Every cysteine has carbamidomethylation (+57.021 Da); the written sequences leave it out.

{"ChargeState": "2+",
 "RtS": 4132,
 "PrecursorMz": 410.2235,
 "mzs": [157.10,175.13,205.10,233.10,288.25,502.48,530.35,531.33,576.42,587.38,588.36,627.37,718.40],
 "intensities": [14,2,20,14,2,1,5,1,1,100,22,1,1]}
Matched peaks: 175.13: y1; 288.25: y2; 530.35: y4; 587.38: y5; 233.10: b2; 157.10: y1-H2O; 627.37: b6-H2O; 205.10: a2; 531.33: y4 13C; 588.36: y5 13C
Candidate sequences:
* TMGELLR, very high, 99%
Explained intensity: 98%
Cleavages seen: 4 of 6
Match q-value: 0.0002
Order not fixed by the main ion series: T1-M2, E4-L5

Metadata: Sample conditions: organism: Bdellovibrio bacteriovorus; material: cells; extract: sucrose gradient top fraction (soluble cytosolic proteins); method: LTQ Orbitrap Velos, CID, 120 min stepped gradient. The proteins were cleaved with trypsin. The experiment used CID for fragmentation. Fragments were measured at unit resolution, so match them within 0.5 m/z.